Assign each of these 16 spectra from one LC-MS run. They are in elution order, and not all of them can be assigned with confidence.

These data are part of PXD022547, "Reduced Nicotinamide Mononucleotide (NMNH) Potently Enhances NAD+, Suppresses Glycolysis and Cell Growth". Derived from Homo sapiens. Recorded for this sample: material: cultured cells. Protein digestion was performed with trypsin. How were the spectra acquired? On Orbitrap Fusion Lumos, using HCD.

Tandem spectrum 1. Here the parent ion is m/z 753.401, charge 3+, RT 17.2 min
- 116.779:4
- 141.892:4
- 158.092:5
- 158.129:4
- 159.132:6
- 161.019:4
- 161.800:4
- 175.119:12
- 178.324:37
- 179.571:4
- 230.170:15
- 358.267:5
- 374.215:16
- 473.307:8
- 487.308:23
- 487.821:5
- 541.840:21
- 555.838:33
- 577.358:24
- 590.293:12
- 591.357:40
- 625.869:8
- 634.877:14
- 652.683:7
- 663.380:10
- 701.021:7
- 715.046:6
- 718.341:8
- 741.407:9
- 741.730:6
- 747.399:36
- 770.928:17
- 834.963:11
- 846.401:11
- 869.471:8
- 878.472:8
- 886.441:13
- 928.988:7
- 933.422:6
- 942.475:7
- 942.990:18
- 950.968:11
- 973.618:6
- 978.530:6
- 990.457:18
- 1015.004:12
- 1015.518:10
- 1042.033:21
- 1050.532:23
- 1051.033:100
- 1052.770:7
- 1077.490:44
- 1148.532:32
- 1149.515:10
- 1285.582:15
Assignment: (+229.16)-KEK(+229.16)EHASGSGAQSEAAGR [probable]; else K(+229.16)EK(+229.16)EHASGSGAQSEAAGR [outside chance]
Same sequence; the site is what is uncertain.
Protein's organism: Homo sapiens
Neutral mass: 2257.181 Da
Peaks accounted for (best match):
- y1-NH3, 158.09
- y1, 175.12
- tag ion, 230.17
- b1, 358.27
- y4, 374.22
- b2, 487.31
- b5++, 555.84
- y6, 590.29
- b6++, 591.36
- b7-H2O++, 625.87
- b7++, 634.88
- b8++, 663.38
- y7, 718.34
- precursor-H2O+++, 747.40
- b11++, 770.93
- b12++, 834.96
- y9, 846.40
- b13-H2O++, 869.47
- b13++, 878.47
- y16++, 886.44
- y10, 933.42
- b14++, 942.99
- y17++, 950.97
- b4, 973.62
- b15++, 978.53
- y11, 990.46
- y12, 1077.49
- y13, 1148.53
- y14, 1285.58

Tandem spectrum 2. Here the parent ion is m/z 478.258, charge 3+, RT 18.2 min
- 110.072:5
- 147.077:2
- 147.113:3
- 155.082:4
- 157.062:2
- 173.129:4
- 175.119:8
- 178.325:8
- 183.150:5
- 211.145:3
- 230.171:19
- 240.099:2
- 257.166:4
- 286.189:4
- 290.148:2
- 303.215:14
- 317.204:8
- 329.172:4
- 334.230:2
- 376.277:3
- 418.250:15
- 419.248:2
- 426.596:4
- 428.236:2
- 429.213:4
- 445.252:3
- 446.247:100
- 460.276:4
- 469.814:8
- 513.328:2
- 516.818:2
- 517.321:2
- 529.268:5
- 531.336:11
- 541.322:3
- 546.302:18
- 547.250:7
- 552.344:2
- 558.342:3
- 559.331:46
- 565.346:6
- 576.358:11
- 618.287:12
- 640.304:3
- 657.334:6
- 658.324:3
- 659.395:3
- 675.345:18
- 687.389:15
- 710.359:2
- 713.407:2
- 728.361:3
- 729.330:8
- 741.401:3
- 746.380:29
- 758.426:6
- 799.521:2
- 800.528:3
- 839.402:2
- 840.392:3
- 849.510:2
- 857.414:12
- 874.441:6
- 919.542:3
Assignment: no reliable match
Neutral mass: 1431.752 Da

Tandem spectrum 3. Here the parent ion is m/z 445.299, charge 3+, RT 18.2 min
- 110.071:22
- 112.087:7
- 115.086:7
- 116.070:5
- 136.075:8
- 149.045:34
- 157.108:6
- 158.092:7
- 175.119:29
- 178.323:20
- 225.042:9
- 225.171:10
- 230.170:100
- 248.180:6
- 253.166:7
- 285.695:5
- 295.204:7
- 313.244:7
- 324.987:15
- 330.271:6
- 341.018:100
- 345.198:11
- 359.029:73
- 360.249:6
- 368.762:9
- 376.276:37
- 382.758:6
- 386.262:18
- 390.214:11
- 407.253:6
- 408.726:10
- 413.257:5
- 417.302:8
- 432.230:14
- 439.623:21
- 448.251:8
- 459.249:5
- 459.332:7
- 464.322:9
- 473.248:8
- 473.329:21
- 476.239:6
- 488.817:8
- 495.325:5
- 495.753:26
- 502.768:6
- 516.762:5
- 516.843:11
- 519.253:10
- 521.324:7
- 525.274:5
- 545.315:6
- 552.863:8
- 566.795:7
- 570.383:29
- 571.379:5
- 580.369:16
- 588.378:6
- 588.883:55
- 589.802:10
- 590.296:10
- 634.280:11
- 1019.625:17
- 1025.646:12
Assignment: RLHK(+229.16)PPK(+229.16) [probable]
Protein's organism: Homo sapiens
Neutral mass: 1332.875 Da
Peaks accounted for:
- Imm-H, 110.07
- Imm-R-NH3, 112.09
- tag ion, 230.17
- b2-NH3, 253.17
- y3++, 285.70
- y1, 376.28
- b4++, 382.76
- b3, 407.25
- precursor-NH3+++, 439.62
- y4++, 464.32
- y2, 473.33
- y3, 570.38

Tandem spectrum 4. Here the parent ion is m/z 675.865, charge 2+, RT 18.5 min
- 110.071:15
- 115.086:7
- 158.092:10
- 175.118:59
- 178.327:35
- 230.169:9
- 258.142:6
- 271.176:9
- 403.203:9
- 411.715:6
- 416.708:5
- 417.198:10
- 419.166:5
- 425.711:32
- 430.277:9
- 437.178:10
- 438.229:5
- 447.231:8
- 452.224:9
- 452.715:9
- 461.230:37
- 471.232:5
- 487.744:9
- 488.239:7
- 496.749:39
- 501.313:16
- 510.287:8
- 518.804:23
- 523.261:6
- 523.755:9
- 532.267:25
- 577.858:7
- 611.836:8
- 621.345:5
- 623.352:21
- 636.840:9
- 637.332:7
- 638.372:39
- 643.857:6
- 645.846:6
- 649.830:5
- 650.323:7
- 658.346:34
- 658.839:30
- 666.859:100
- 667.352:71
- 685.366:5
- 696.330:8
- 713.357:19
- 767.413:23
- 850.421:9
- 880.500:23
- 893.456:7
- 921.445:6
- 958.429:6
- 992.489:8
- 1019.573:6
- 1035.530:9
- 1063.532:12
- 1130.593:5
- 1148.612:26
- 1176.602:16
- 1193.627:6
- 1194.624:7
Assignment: QGERLEHAAALR [secure]
Protein's organism: Homo sapiens
Neutral mass: 1349.715 Da
Peaks accounted for:
- Imm-H, 110.07
- a2, 158.09
- y1, 175.12
- y2-NH3, 271.18
- b7-H2O++, 416.71
- b7-NH3++, 417.20
- b7++, 425.71
- y4, 430.28
- b8-H2O++, 452.22
- b8-NH3++, 452.72
- b8++, 461.23
- b4, 471.23
- b9-H2O++, 487.74
- b9-NH3++, 488.24
- b9++, 496.75
- y5, 501.31
- y9-NH3++, 510.29
- y9++, 518.80
- b10-H2O++, 523.26
- b10-NH3++, 523.76
- b10++, 532.27
- y11++, 611.84
- y6-NH3, 621.35
- y6, 638.37
- precursor-H2O++, 666.86
- precursor-NH3++, 667.35
- a6, 685.37
- b6-NH3, 696.33
- b6, 713.36
- y7, 767.41
- b7, 850.42
- y8, 880.50
- a8, 893.46
- b8, 921.45
- b9, 992.49
- y9-NH3, 1019.57
- a10, 1035.53
- b10, 1063.53
- y10-NH3, 1148.61
- b11, 1176.60

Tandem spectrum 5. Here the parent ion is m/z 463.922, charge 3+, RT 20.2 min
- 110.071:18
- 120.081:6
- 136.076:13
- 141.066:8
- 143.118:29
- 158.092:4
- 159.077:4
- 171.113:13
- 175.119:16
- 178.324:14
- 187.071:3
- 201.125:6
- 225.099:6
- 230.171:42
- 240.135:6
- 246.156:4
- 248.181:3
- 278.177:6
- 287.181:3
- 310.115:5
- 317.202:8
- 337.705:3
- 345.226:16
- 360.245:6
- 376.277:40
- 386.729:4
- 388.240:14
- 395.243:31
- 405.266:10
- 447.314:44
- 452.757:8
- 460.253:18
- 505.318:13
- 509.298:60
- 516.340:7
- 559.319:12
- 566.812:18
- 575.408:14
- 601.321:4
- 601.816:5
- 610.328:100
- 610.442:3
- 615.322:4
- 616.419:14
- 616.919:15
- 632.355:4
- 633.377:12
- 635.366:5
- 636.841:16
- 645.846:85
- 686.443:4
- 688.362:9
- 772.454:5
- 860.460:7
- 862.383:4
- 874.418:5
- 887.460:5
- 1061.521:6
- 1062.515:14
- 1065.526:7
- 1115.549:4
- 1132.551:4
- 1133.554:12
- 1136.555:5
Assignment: SAK(+229.16)GEEVDVAR [probable]
Protein's organism: Homo sapiens
Neutral mass: 1388.744 Da
Peaks accounted for:
- b2-H2O, 141.07
- y1-NH3, 158.09
- b2, 159.08
- y1, 175.12
- tag ion, 230.17
- y2, 246.16
- b4-H2O++, 278.18
- b4++, 287.18
- y3, 345.23
- y4, 460.25
- b3, 516.34
- y5, 559.32
- y6, 688.36
- y8, 874.42

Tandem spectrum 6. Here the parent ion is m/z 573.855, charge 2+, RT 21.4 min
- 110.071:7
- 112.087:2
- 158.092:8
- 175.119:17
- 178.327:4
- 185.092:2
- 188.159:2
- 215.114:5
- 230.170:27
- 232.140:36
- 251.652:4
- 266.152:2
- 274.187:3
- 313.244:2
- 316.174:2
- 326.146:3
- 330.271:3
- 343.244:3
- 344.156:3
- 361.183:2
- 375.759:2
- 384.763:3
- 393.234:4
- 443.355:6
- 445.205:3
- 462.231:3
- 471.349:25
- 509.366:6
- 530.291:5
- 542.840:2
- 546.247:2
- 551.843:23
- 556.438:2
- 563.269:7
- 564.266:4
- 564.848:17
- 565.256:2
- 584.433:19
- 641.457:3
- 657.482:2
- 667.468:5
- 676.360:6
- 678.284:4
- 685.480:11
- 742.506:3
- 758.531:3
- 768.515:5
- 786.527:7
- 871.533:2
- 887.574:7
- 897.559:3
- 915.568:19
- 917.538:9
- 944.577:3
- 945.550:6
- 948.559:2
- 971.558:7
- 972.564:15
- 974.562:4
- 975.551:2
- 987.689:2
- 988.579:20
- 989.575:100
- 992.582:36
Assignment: (+229.16)-KILTTEGR [favoured]; else K(+229.16)ILTTEGR [outside chance]
Same sequence; the site is what is uncertain.
Protein's organism: Homo sapiens
Neutral mass: 1145.695 Da
Peaks accounted for (best match):
- Imm-R-NH3, 112.09
- y1-NH3, 158.09
- y1, 175.12
- y2-NH3, 215.11
- tag ion, 230.17
- y2, 232.14
- a1, 330.27
- b4++, 343.24
- y3-NH3, 344.16
- y3, 361.18
- b5-H2O++, 384.76
- a2, 443.36
- y4-NH3, 445.21
- y4, 462.23
- b2, 471.35
- y5-NH3, 546.25
- a3, 556.44
- precursor-H2O++, 564.85
- b3, 584.43
- a4, 657.48
- b4-H2O, 667.47
- y6, 676.36
- b4, 685.48
- a5, 758.53
- b5-H2O, 768.52
- b5, 786.53
- a6, 887.57
- b6-H2O, 897.56
- b6, 915.57

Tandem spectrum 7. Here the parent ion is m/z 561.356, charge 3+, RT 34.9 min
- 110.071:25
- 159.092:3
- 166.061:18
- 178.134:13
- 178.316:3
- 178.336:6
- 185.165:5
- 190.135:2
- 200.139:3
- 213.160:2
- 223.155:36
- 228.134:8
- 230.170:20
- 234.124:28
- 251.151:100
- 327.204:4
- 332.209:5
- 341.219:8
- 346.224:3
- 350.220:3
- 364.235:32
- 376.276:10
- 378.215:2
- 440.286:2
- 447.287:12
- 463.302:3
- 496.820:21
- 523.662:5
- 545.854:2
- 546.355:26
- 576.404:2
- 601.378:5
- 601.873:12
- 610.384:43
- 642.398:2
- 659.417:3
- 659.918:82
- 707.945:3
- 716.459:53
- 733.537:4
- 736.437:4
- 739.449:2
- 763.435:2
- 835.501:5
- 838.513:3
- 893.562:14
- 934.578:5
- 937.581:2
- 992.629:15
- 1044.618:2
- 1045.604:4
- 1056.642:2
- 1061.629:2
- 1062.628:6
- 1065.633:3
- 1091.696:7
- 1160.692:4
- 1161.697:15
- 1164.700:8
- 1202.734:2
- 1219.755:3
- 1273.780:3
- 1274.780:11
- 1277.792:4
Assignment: LHIVQVVC(+57.02)K(+229.16)K(+229.16) [secure]
Protein's organism: Homo sapiens
Neutral mass: 1681.046 Da
Peaks accounted for:
- Imm-H, 110.07
- int. IV-CO, 185.17
- int. VQ-CO, 200.14
- int. IV, 213.16
- a2, 223.16
- int. VQ, 228.13
- tag ion, 230.17
- b2, 251.15
- int. VQV, 327.20
- int. IVQ, 341.22
- b3-H2O, 346.22
- int. HIV, 350.22
- b3, 364.24
- y1, 376.28
- int. IVQV, 440.29
- y3++, 447.29
- b4, 463.30
- y4++, 496.82
- y9+++, 523.66
- y5++, 546.36
- y6-NH3++, 601.87
- y6++, 610.38
- y7++, 659.92
- y8-NH3++, 707.95
- y8++, 716.46
- y2, 733.54
- y3, 893.56
- y4, 992.63
- y5, 1091.70
- y6-NH3, 1202.73
- y6, 1219.76

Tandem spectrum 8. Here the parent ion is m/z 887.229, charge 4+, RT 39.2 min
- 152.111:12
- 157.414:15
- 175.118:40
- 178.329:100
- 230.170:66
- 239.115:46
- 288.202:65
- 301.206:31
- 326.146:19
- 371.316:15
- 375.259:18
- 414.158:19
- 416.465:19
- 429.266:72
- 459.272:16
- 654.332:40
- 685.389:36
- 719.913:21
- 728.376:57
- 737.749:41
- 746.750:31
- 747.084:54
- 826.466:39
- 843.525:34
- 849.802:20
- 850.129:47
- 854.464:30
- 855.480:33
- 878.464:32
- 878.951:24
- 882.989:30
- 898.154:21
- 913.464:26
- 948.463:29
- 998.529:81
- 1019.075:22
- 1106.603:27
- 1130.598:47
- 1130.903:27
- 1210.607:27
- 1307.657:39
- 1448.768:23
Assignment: (+229.16)-AQPSDNAPAK(+229.16)GNK(+229.16)SPSPPDGSPAATPEIR isolated at M+1 [probable]
Protein's organism: Homo sapiens
Neutral mass: 3544.887 Da (M+1 peak)
Peaks accounted for:
- y1, 175.12
- tag ion, 230.17
- y2, 288.20
- b1, 301.21
- int. PSDN, 414.16
- b2, 429.27
- y13++, 654.33
- b14+++, 685.39
- b10++, 719.91
- b5, 728.38
- b16+++, 746.75
- b16+++ iso1, 747.08
- b19+++, 849.80
- b19+++ iso1, 850.13
- y8, 854.46
- b7, 913.46
- y10, 998.53
- b14-NH3++, 1019.08
- y12, 1210.61
- y13, 1307.66

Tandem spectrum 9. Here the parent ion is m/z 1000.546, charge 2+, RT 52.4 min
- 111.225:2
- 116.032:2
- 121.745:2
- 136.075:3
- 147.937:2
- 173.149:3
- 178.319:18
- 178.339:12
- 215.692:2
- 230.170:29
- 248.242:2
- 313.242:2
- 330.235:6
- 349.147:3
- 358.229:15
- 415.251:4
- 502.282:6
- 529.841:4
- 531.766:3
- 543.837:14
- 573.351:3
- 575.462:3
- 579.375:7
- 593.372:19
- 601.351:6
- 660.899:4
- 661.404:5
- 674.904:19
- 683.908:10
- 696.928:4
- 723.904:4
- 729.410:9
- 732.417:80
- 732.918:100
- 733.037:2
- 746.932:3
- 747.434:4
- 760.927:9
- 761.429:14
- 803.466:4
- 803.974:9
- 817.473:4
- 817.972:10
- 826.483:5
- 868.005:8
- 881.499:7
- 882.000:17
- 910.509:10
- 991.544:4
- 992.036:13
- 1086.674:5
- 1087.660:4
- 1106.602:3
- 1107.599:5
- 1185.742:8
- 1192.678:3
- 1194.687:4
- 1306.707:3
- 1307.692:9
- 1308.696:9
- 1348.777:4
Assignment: (+229.16)-QGSVQK(+229.16)VYN(+0.98)GLQGY [secure]
Protein's organism: Homo sapiens
Neutral mass: 1999.077 Da
Peaks accounted for:
- Imm-Y, 136.08
- tag ion, 230.17
- a1, 330.24
- b1, 358.23
- b2, 415.25
- b3, 502.28
- b7++, 593.37
- b4, 601.35
- b8++, 674.90
- b9-NH3++, 723.90
- b5, 729.41
- b9++, 732.42
- b9++ iso1, 732.92
- b10++, 760.93
- b10++ iso1, 761.43
- b11++, 817.47
- b12++, 881.50
- precursor-H2O++, 991.54
- precursor-NH3++, 992.04
- b6, 1086.67
- b7, 1185.74

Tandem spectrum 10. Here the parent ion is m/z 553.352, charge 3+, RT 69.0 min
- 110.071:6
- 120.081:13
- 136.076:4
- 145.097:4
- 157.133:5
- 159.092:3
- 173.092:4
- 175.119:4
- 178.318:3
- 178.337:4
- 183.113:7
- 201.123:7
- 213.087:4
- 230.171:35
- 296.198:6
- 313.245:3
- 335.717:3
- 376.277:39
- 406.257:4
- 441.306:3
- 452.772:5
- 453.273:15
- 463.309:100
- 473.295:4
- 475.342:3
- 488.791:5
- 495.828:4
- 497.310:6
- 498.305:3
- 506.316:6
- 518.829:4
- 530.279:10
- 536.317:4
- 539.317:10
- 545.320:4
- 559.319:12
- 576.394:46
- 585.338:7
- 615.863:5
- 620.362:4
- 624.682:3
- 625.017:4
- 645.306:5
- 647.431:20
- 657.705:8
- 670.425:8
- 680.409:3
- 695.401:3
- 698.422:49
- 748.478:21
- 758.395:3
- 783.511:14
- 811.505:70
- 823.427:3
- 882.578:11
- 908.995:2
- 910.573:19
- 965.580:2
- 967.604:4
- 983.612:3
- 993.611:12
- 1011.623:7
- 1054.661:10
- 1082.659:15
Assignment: IRVESLLVTAISK(+229.16) [secure]
Protein's organism: Homo sapiens
Neutral mass: 1657.034 Da
Peaks accounted for:
- int. TA-CO, 145.10
- int. TA, 173.09
- int. SL-H2O, 183.11
- int. SL, 201.12
- tag ion, 230.17
- y1, 376.28
- b7++, 406.26
- y2, 463.31
- b9-H2O++, 497.31
- b4, 498.31
- b9++, 506.32
- y3, 576.39
- b5, 585.34
- y4, 647.43
- a6, 670.43
- b6-H2O, 680.41
- b6, 698.42
- y5, 748.48
- a7, 783.51
- b7, 811.51
- a8, 882.58
- b8, 910.57
- b9-H2O, 993.61
- b9, 1011.62
- a10, 1054.66
- b10, 1082.66

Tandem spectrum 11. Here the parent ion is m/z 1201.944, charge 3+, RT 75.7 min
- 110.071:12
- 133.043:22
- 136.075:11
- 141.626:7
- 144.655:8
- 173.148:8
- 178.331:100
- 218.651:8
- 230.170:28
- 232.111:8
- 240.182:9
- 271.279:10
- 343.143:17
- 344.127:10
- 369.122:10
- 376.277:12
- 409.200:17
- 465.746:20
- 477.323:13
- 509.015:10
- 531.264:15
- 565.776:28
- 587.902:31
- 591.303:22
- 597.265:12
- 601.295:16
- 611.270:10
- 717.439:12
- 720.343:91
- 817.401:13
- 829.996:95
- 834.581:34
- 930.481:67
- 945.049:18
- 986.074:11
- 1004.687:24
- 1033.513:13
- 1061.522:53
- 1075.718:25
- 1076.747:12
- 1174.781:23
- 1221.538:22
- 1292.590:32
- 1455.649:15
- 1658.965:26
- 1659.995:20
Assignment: (+229.16)-MTEEPLMC(+57.02)AYC(+57.02)VTEPGAGSDVAGIK(+229.16)TK(+229.16) isolated at M+1 [secure]
Protein's organism: Homo sapiens
Neutral mass: 3602.810 Da (M+1 peak)
Peaks accounted for:
- Imm-C(cam), 133.04
- Imm-Y, 136.08
- tag ion, 230.17
- y1, 376.28
- y2, 477.32
- y7++, 587.90
- b3, 591.30
- y10++, 717.44
- b4, 720.34
- b5, 817.40
- y13++, 830.00
- y3, 834.58
- b6, 930.48
- y15++, 945.05
- y16-NH3++, 986.07
- y5, 1004.69
- b7, 1061.52
- y6, 1075.72
- y7, 1174.78
- b8, 1221.54
- b9, 1292.59
- b10, 1455.65
- y13, 1658.97

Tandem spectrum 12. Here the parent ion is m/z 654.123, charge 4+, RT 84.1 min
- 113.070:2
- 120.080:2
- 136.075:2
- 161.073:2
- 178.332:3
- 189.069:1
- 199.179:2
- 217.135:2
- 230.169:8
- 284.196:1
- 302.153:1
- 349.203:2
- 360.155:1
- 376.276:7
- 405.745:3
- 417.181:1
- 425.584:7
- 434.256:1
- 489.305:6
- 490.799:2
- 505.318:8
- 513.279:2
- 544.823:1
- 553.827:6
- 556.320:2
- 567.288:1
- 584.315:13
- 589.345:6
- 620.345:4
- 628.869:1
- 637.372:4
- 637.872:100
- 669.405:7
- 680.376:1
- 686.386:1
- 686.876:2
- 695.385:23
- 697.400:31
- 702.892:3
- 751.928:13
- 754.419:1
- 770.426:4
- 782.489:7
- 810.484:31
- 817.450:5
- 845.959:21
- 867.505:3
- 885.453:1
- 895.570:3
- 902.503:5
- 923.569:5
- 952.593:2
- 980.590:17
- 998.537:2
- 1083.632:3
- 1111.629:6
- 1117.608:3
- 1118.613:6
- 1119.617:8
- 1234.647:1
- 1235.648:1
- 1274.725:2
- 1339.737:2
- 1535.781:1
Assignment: NRELAILLGMLDPAEK(+229.16)DEK(+229.16) [secure]
Protein's organism: Homo sapiens
Neutral mass: 2612.463 Da
Peaks accounted for:
- int. GM-CO, 161.07
- int. GM, 189.07
- tag ion, 230.17
- int. LLG, 284.20
- int. LGM, 302.15
- b6++, 349.20
- y1, 376.28
- b7++, 405.75
- int. GMLD, 417.18
- y7+++, 425.58
- y4++, 489.31
- b9++, 490.80
- y2, 505.32
- b4, 513.28
- y5-H2O++, 544.82
- y5++, 553.83
- b10++, 556.32
- b5-NH3, 567.29
- b5, 584.32
- y6++, 589.35
- y3, 620.35
- y7-H2O++, 628.87
- y7++, 637.87
- a6, 669.41
- b6-NH3, 680.38
- y8-H2O++, 686.39
- y8-NH3++, 686.88
- y8++, 695.39
- b6, 697.40
- y9++, 751.93
- b14++, 754.42
- int. PAEK(+229.16)D, 770.43
- a7, 782.49
- b7, 810.48
- y10++, 817.45
- y11++, 845.96
- a8, 895.57
- y12++, 902.50
- b8, 923.57
- a9, 952.59
- b9, 980.59
- a10, 1083.63
- b10, 1111.63
- b12, 1339.74

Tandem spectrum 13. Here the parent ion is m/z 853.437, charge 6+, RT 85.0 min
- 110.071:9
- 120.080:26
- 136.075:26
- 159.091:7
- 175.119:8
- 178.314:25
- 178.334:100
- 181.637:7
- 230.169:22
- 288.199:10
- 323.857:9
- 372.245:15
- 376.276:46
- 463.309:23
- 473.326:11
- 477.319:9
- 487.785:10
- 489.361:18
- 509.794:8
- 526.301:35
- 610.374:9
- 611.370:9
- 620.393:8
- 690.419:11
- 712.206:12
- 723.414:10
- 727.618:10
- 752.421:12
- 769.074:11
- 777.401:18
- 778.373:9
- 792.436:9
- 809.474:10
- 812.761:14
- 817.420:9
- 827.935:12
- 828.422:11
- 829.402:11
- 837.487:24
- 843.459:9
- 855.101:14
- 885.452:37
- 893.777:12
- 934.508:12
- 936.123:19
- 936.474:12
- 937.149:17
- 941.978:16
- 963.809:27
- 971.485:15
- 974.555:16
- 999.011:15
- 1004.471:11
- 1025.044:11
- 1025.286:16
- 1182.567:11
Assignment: (+229.16)-SK(+229.16)S(+79.97)PLPPEEEAK(+229.16)DEEEDQTLVNLDTYTSDLHFQVSK(+229.16) [favoured]; else (+229.16)-S(+79.97)K(+229.16)SPLPPEEEAK(+229.16)DEEEDQTLVNLDTYTSDLHFQVSK(+229.16) [outside chance]
Same sequence; the site is what is uncertain.
Protein's organism: Homo sapiens
Neutral mass: 5114.578 Da
Peaks accounted for (best match):
- Imm-H, 110.07
- Imm-F, 120.08
- Imm-Y, 136.08
- tag ion, 230.17
- b3-H3PO4++, 372.25
- y1, 376.28
- y2, 463.31
- b5-H3PO4++, 477.32
- y6++, 487.79
- b5++, 526.30
- b14+++, 769.07
- y11++, 777.40
- y12++, 827.94
- y5, 837.49
- b16+++, 855.10
- y13++, 885.45
- b18+++, 936.12
- y14++, 941.98
- y6, 974.56
- y15++, 999.01

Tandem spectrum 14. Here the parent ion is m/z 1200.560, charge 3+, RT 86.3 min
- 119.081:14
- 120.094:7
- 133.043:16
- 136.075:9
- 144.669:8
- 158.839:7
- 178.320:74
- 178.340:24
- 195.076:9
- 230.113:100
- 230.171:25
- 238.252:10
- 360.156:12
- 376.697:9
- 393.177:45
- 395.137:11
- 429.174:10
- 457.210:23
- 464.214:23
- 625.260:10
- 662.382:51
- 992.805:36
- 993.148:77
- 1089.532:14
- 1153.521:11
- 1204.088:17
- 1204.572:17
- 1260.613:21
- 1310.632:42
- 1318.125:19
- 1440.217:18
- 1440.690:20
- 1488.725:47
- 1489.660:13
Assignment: TQYAC(+57.02)PPFDLTEC(+57.02)SFK(+229.16)DGAGNSFDLSSLSR [probable]
Protein's organism: Homo sapiens
Neutral mass: 3598.658 Da
Peaks accounted for:
- Imm-C(cam), 133.04
- Imm-Y, 136.08
- b2, 230.11
- tag ion, 230.17
- int. PFD, 360.16
- b3, 393.18
- int. YAC(+57.02), 395.14
- int. PPFD, 457.21
- b4, 464.21
- y6, 662.38
- y21++, 1260.61
- y13, 1310.63
- y22++, 1318.13
- y25++, 1488.73

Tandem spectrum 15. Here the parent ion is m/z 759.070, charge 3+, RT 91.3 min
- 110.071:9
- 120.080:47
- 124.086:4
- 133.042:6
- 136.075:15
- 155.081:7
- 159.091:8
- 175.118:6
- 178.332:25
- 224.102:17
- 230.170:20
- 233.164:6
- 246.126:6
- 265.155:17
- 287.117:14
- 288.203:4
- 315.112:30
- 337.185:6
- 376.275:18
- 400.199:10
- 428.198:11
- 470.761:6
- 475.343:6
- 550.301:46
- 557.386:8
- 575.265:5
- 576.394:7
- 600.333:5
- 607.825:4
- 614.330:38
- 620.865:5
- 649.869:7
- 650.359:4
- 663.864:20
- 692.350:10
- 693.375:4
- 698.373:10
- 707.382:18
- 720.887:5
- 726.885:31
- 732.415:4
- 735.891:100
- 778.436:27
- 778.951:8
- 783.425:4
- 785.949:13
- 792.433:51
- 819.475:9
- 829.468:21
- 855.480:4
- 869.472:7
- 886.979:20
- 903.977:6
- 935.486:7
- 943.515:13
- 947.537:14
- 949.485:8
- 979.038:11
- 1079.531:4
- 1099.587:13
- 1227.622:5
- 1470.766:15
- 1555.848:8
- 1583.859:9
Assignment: (+229.16)-GLRDEALDQVSGIPGC(+57.02)IFV [probable]
Protein's organism: Homo sapiens
Neutral mass: 2274.188 Da
Peaks accounted for:
- Imm-F, 120.08
- Imm-C(cam), 133.04
- int. PG, 155.08
- tag ion, 230.17
- y2, 265.16
- int. PGC(+57.02), 315.11
- int. IPGC(+57.02), 428.20
- b8++, 550.30
- int. PGC(+57.02)IF, 575.27
- b9++, 614.33
- b10++, 663.86
- y6, 692.35
- b11-H2O++, 698.37
- b11++, 707.38
- b12-H2O++, 726.89
- b12++, 735.89
- b5-NH3, 783.43
- b13++, 792.43
- b15++, 869.47
- y9, 949.49
- b8, 1099.59
- b12, 1470.77
- b13, 1583.86

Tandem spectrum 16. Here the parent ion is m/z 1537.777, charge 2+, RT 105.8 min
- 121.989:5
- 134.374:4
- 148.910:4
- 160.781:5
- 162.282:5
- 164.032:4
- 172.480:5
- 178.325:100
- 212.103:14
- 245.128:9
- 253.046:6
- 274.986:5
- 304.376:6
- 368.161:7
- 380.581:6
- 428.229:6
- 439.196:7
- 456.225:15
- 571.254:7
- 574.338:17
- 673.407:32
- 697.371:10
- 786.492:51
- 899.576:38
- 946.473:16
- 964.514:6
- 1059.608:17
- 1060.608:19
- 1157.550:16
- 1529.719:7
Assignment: (+229.16)-GTSVVLIC(+57.02)PQDGM(+15.99)EAIPNPFIQQQDA isolated at M+1 [probable]
Protein's organism: Homo sapiens
Neutral mass: 3073.539 Da (M+1 peak)
Peaks accounted for:
- int. PN, 212.10
- int. PF, 245.13
- int. PNPF, 456.23
- y5-H2O, 571.25
- b4, 574.34
- b5, 673.41
- int. PNPFIQ, 697.37
- b6, 786.49
- b7, 899.58
- y8, 946.47
- b8, 1059.61
- b8 iso1, 1060.61
- y10, 1157.55